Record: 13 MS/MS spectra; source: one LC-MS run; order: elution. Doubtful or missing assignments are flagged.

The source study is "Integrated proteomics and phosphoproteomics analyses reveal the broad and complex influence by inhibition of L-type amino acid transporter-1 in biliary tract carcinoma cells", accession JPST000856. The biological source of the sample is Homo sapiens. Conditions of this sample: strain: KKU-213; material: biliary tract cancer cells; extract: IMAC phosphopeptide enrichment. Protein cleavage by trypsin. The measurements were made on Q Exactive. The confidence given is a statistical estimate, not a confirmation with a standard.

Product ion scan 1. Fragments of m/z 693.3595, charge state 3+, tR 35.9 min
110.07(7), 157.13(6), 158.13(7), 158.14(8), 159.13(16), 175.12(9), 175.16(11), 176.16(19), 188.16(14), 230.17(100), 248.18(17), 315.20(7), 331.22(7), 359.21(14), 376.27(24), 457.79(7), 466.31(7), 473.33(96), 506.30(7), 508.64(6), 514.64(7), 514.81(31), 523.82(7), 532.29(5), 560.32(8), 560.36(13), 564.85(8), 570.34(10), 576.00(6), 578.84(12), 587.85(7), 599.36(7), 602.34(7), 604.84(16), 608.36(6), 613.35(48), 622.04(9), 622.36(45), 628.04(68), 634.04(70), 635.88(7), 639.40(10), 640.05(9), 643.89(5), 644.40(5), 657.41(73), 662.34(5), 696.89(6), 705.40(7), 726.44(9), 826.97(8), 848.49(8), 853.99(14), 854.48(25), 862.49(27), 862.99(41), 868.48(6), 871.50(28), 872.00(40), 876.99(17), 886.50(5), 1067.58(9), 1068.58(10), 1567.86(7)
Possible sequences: {"(+229.16)-ESRK(+229.16)S(+79.97)QS(+79.97)PSPK(+229.16)": 0.95, "(+229.16)-ES(+79.97)RK(+229.16)SQS(+79.97)PSPK(+229.16)": 0.05}
Precursor error: -0.6 ppm
Matched peaks for the leading candidate:
376.27 → y1
473.33 → y2
560.36 → y3
657.41 → y4
359.21 → b1
602.34 → b3
639.40 → y4-18
726.44 → y5-98
854.48 → y6-98
514.81 → b5-98^2+
578.84 → b6-98^2+
662.34 → b7-98^2+
331.22 → a1
230.17 → whole tag

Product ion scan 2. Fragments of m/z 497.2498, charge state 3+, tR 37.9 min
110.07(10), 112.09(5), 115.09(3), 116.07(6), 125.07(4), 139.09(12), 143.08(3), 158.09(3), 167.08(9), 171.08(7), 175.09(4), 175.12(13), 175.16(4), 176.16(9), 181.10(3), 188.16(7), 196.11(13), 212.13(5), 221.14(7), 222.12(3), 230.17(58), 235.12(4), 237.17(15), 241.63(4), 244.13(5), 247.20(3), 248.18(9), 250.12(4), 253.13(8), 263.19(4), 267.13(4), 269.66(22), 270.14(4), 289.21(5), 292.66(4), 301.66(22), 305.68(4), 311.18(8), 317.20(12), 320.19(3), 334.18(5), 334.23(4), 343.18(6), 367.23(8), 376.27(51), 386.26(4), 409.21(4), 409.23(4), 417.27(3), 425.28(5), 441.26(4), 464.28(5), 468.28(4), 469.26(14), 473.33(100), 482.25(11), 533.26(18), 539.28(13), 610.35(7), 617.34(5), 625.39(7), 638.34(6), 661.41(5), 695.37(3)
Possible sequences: {"(+229.16)-SM(+15.99)S(+79.97)PTSTPK(+229.16)": 0.95}
Precursor error: -1.7 ppm
Matched peaks:
376.27 → y1
473.33 → y2
237.17 → y2^2+
661.41 → y4
317.20 → b1
533.26 → b3-98
289.21 → a1
230.17 → whole tag

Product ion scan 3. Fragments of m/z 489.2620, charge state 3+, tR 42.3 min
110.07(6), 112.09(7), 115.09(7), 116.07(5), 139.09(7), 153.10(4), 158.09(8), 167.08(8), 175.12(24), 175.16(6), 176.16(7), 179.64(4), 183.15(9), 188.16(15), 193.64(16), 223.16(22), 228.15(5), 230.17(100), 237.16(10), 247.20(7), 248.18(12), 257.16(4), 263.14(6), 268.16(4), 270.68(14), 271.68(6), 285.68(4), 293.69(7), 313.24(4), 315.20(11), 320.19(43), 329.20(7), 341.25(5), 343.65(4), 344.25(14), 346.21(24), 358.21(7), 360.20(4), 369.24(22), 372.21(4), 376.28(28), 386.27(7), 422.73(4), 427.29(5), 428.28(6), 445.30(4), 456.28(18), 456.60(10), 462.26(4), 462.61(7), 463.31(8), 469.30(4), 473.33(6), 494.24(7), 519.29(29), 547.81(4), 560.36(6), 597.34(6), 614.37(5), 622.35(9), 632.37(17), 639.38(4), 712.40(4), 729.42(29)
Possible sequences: {"(+229.16)-RSPS(+79.97)PLGTSVR": 0.98}
Precursor error: -0.8 ppm
Matched peaks:
175.12 → y1
462.26 → y4
519.29 → y5
632.37 → y6
729.42 → y7
386.27 → b1
193.64 → b1^2+
237.16 → b2^2+
285.68 → b3^2+
158.09 → y1-17
257.16 → y2-17
614.37 → y6-18
712.40 → y7-17
456.28 → b2-17
228.15 → b2-18^2+
639.38 → b4-98
320.19 → b4-98^2+
494.24 → b7-17^2+
547.81 → b9-98^2+
456.60 → p-98^3+
268.16 → internal PLG
112.09 → imm. R-17
230.17 → whole tag

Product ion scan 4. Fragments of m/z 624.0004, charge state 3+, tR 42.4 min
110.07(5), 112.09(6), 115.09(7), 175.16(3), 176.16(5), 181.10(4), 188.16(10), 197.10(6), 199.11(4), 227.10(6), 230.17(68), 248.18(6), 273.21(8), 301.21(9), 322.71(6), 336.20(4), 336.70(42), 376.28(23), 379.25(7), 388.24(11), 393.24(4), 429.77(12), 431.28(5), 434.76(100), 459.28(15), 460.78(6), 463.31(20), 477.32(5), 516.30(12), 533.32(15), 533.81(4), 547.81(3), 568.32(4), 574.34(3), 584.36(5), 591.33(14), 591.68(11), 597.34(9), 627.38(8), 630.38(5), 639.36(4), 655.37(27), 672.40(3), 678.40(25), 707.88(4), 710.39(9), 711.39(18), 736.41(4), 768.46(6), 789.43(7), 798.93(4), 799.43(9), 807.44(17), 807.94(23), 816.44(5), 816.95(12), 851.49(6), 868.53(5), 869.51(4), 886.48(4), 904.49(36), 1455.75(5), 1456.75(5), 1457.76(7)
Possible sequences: {"(+229.16)-ASAGRLT(+79.97)PESQSK(+229.16)": 0.99}
Precursor error: +1.6 ppm
Matched peaks:
376.28 → y1
463.31 → y2
678.40 → y4
807.44 → y5
904.49 → y6
301.21 → b1
388.24 → b2
459.28 → b3
516.30 → b4
672.40 → b5
336.70 → b5^2+
393.24 → b6^2+
574.34 → y3-17
789.43 → y5-18
886.48 → y6-18
736.41 → y12-98^2+
655.37 → b5-17
768.46 → b6-17
868.53 → b7-98
434.76 → b7-98^2+
547.81 → b9-98^2+
273.21 → a1
431.28 → a3
199.11 → internal PE-28
227.10 → internal PE
112.09 → imm. R-17
230.17 → whole tag

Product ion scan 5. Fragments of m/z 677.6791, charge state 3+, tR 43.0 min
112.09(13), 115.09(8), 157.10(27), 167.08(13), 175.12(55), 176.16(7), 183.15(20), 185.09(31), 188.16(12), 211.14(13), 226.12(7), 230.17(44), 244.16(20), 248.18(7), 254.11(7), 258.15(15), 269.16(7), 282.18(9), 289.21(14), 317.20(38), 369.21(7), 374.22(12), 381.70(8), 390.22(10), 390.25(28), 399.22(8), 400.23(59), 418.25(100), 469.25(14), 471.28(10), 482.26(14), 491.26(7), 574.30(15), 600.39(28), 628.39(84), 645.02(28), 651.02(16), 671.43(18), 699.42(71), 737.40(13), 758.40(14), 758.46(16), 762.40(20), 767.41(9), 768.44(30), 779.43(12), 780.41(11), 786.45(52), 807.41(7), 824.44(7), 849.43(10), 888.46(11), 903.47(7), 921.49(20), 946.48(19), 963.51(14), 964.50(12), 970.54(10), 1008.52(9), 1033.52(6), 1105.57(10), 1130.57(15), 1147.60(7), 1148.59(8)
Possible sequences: {"(+229.16)-STPLASPSPSPGRS(+79.97)PQR": 0.55, "(+229.16)-STPLASPSPS(+79.97)PGRSPQR": 0.25, "(+229.16)-STPLASPS(+79.97)PSPGRSPQR": 0.15}
Matched peaks for the leading candidate:
175.12 → y1
400.23 → y3
317.20 → b1
418.25 → b2
628.39 → b4
699.42 → b5
786.45 → b6
970.54 → b8
469.25 → y4-98
779.43 → y7-98
390.22 → y7-98^2+
963.51 → y9-98
482.26 → y9-98^2+
1147.60 → y11-98
574.30 → y11-98^2+
758.40 → y15-98^2+
768.44 → b6-18
767.41 → b14-98^2+
289.21 → a1
390.25 → a2
600.39 → a4
671.43 → a5
758.46 → a6
645.02 → p-98^3+
157.10 → internal SP-28
167.08 → internal SP-18
183.15 → internal PL-28
185.09 → internal SP
211.14 → internal PL
226.12 → internal PQ
282.18 → internal PLA
369.21 → internal PLAS
112.09 → imm. R-17
230.17 → whole tag

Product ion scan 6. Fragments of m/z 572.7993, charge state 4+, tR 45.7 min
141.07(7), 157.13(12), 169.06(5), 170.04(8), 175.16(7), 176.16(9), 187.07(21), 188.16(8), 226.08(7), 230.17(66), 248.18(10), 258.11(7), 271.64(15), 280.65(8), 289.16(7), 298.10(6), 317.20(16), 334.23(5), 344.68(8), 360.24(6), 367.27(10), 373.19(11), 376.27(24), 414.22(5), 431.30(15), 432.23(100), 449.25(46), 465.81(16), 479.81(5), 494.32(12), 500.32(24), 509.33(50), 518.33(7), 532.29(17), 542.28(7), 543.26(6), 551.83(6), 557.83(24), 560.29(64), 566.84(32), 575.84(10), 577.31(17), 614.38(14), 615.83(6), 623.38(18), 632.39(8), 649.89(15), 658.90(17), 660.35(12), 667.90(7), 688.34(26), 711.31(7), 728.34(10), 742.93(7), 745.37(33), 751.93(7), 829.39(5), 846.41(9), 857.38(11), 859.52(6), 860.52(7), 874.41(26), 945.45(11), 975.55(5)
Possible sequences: {"(+229.16)-SDQQGEALDSS(+79.97)QK(+229.16)K(+229.16)": 0.90, "(+229.16)-SDQQGEALDS(+79.97)SQK(+229.16)K(+229.16)": 0.05}
Precursor error: +0.7 ppm
Matched peaks for the leading candidate:
376.27 → y1
367.27 → y2^2+
431.30 → y3^2+
615.83 → y6^2+
317.20 → b1
432.23 → b2
560.29 → b3
688.34 → b4
745.37 → b5
874.41 → b6
945.45 → b7
465.81 → y4-98^2+
509.33 → y5-98^2+
566.84 → y6-98^2+
623.38 → y7-98^2+
658.90 → y8-98^2+
751.93 → y10-98^2+
414.22 → b2-18
542.28 → b3-18
543.26 → b3-17
728.34 → b5-17
857.38 → b6-17
532.29 → a3
660.35 → a4
846.41 → a6
169.06 → internal GE-18
187.07 → internal GE
258.11 → internal GEA
230.17 → whole tag

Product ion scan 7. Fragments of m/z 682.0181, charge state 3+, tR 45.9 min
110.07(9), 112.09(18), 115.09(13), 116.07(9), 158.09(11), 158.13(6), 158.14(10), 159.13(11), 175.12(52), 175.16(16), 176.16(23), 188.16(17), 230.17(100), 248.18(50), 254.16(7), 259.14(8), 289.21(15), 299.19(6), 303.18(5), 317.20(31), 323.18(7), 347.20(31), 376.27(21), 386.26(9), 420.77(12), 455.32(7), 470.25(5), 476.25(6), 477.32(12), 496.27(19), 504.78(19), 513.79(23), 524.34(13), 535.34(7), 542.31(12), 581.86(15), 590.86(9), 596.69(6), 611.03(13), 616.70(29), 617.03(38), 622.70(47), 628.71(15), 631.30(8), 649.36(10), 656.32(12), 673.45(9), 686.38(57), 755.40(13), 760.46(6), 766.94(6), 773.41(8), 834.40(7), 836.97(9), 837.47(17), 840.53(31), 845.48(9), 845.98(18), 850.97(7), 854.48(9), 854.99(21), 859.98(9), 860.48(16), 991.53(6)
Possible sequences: {"(+229.16)-SPK(+229.16)S(+79.97)PRS(+79.97)PLEATR": 0.98}
Precursor error: +0.2 ppm
Matched peaks:
175.12 → y1
347.20 → y3
476.25 → y4
686.38 → y6
317.20 → b1
386.26 → b3^2+
158.09 → y1-17
259.14 → y2-17
755.40 → y7-98
504.78 → y9-98^2+
840.53 → b4-98
420.77 → b4-98^2+
289.21 → a1
649.36 → p-98^3+
112.09 → imm. R-17
230.17 → whole tag

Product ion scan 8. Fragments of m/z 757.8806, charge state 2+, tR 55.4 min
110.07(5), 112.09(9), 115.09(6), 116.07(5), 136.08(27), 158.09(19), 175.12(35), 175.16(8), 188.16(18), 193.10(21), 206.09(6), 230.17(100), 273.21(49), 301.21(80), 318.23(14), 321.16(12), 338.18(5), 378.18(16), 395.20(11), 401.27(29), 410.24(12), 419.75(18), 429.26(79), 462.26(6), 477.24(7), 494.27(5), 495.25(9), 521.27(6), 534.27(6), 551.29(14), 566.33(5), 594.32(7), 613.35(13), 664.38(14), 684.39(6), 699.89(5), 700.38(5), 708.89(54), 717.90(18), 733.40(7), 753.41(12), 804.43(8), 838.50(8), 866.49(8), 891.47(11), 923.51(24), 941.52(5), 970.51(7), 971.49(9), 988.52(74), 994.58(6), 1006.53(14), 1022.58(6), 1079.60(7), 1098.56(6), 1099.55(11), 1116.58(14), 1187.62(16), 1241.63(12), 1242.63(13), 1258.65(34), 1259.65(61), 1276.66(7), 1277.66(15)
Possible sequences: {"(+229.16)-AQPSAS(+79.97)LGVGYR": 0.99}
Precursor error: -1.7 ppm
Matched peaks:
175.12 → y1
338.18 → y2
395.20 → y3
494.27 → y4
551.29 → y5
664.38 → y6
301.21 → b1
429.26 → b2
613.35 → b4
684.39 → b5
158.09 → y1-17
321.16 → y2-17
378.18 → y3-17
477.24 → y4-17
534.27 → y5-17
733.40 → y7-98
804.43 → y8-98
891.47 → y9-98
988.52 → y10-98
1116.58 → y11-98
753.41 → b6-98
866.49 → b7-98
923.51 → b8-98
1022.58 → b9-98
1079.60 → b10-98
273.21 → a1
401.27 → a2
708.89 → p-98^2+
112.09 → imm. R-17
136.08 → imm. Y
230.17 → whole tag

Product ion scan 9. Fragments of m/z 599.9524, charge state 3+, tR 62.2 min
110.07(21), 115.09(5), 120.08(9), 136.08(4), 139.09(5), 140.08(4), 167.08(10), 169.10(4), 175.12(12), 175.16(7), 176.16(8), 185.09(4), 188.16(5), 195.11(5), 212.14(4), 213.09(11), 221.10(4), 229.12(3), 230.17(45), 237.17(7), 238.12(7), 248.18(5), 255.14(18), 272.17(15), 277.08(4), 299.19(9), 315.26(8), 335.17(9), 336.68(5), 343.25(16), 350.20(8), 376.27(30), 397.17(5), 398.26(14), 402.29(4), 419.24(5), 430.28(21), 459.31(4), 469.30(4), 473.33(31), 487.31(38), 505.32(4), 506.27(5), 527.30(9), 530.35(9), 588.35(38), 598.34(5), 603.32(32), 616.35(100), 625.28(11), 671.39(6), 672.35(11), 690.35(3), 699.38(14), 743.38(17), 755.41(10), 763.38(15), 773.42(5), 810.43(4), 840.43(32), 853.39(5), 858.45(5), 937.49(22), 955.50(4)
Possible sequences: {"(+229.16)-LSGEM(+15.99)PPAS(+79.97)PSFPR": 0.99}
Precursor error: -1.0 ppm
Matched peaks:
175.12 → y1
272.17 → y2
419.24 → y3
506.27 → y4
603.32 → y5
343.25 → b1
430.28 → b2
487.31 → b3
616.35 → b4
763.38 → b5
255.14 → y2-17
672.35 → y6-98
336.68 → y6-98^2+
743.38 → y7-98
840.43 → y8-98
937.49 → y9-98
469.30 → b3-18
598.34 → b4-18
699.38 → b5-64
315.26 → a1
402.29 → a2
459.31 → a3
588.35 → a4
167.08 → internal PS-18
169.10 → internal PA
185.09 → internal PS
195.11 → internal PP
277.08 → internal EM(+15.99)
120.08 → imm. F
230.17 → whole tag

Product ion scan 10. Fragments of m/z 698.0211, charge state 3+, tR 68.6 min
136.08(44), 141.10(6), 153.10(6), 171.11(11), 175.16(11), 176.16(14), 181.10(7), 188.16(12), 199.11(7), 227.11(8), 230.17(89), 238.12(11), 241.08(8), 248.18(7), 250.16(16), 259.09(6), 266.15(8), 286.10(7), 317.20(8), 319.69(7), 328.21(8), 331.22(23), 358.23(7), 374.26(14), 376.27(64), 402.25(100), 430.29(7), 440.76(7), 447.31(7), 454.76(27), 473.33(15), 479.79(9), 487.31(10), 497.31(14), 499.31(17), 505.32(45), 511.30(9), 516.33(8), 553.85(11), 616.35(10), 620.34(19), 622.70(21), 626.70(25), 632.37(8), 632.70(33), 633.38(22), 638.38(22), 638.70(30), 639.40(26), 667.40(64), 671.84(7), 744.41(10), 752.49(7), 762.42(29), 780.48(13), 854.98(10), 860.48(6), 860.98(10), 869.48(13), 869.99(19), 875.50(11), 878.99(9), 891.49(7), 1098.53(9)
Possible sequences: {"(+229.16)-SLS(+79.97)RPS(+79.97)SLIEQEK(+229.16)": 0.50, "(+229.16)-SLS(+79.97)RPSS(+79.97)LIEQEK(+229.16)": 0.45}
Matched peaks for the leading candidate:
376.27 → y1
505.32 → y2
633.38 → y3
762.42 → y4
875.50 → y5
317.20 → b1
430.29 → b2
487.31 → y2-18
616.35 → y3-17
744.41 → y4-18
499.31 → b3-98
328.21 → b4-98^2+
230.17 → whole tag

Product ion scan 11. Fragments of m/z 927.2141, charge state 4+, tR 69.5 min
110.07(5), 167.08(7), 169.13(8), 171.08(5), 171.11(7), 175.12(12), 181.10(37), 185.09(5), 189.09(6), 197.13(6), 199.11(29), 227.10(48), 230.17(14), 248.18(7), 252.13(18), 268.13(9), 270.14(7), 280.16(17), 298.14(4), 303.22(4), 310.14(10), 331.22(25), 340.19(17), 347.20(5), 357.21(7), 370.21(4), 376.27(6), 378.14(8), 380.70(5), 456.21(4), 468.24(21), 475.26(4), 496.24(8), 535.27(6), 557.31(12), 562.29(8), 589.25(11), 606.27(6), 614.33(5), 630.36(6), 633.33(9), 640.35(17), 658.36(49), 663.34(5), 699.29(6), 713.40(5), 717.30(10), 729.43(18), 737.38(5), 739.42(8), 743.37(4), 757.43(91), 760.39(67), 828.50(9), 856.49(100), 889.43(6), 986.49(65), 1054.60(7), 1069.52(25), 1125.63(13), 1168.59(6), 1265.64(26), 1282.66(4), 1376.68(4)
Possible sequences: {"(+229.16)-TPETVVPTALELQPS(+79.97)TSTDRPVTSEPTSQATR": 0.20, "(+229.16)-TPETVVPTALELQPSTS(+79.97)TDRPVTSEPTSQATR": 0.15, "(+229.16)-TPETVVPTALELQPST(+79.97)STDRPVTSEPTSQATR": 0.15, "(+229.16)-TPETVVPTALELQPSTSTDRPVTS(+79.97)EPTSQATR": 0.15}
Matched peaks for the leading candidate:
175.12 → y1
347.20 → y3
475.26 → y4
562.29 → y5
663.34 → y6
760.39 → y7
380.70 → y7^2+
889.43 → y8
331.22 → b1
557.31 → b3
658.36 → b4
757.43 → b5
856.49 → b6
1054.60 → b8
1125.63 → b9
743.37 → y7-17
1376.68 → y26-98^2+
640.35 → b4-18
739.42 → b5-18
303.22 → a1
630.36 → a4
729.43 → a5
828.50 → a6
169.13 → internal VP-28
171.08 → internal TS-18
171.11 → internal PT-28
181.10 → internal PT-18
189.09 → internal TS
197.13 → internal VP
199.11 → internal PT
227.10 → internal PE
252.13 → internal PTA-18
270.14 → internal PTA
468.24 → internal ELQP
230.17 → whole tag

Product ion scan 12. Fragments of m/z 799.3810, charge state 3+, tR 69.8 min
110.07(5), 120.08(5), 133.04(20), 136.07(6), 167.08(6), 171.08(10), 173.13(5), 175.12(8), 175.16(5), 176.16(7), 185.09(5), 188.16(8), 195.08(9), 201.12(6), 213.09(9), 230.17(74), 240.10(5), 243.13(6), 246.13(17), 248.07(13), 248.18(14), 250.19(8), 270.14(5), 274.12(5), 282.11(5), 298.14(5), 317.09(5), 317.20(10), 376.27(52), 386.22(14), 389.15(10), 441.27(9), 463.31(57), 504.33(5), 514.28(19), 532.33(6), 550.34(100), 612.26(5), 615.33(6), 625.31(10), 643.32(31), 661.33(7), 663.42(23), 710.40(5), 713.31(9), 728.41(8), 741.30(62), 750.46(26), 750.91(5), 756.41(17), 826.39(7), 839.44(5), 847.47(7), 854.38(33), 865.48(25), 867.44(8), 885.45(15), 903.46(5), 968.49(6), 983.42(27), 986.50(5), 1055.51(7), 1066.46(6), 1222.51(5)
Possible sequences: {"(+229.16)-SS(+79.97)QEIETSSC(+57.02)LDSLSSK(+229.16)": 0.98}
Precursor error: -0.8 ppm
Matched peaks:
376.27 → y1
463.31 → y2
550.34 → y3
663.42 → y4
750.46 → y5
865.48 → y6
317.20 → b1
612.26 → b3
741.30 → b4
854.38 → b5
983.42 → b6
532.33 → y3-18
847.47 → y6-18
386.22 → b2-98
514.28 → b3-98
643.32 → b4-98
756.41 → b5-98
885.45 → b6-98
986.50 → b7-98
1066.46 → b7-18
713.31 → a4
826.39 → a5
173.13 → internal SL-28
201.12 → internal SL
243.13 → internal EI
246.13 → internal C(+57.02)L-28
248.07 → internal SC(+57.02)
274.12 → internal C(+57.02)L
389.15 → internal C(+57.02)LD
133.04 → imm. C(cam)
230.17 → whole tag

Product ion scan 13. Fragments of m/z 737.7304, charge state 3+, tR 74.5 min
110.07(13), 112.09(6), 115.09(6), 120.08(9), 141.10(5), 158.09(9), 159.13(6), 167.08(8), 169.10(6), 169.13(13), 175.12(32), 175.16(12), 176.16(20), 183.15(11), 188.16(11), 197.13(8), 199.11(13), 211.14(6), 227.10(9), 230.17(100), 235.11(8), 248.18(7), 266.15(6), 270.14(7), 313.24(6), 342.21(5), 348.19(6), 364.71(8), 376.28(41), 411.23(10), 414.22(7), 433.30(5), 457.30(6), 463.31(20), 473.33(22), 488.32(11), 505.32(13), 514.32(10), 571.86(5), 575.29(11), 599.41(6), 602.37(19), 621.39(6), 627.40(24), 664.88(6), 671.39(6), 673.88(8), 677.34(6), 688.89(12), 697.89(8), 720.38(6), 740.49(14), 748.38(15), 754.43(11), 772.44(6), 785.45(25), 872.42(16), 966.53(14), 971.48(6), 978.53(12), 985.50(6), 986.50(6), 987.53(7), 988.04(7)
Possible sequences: {"(+229.16)-S(+79.97)DSELEVK(+229.16)PAESLLR": 0.65, "(+229.16)-SDS(+79.97)ELEVK(+229.16)PAESLLR": 0.25}
Matched peaks for the leading candidate:
175.12 → y1
488.32 → y4
785.45 → y7
571.86 → y8^2+
621.39 → y9^2+
158.09 → y1-17
414.22 → b2-98
872.42 → b6-98
971.48 → b7-98
664.88 → b8-98^2+
112.09 → imm. R-17
230.17 → whole tag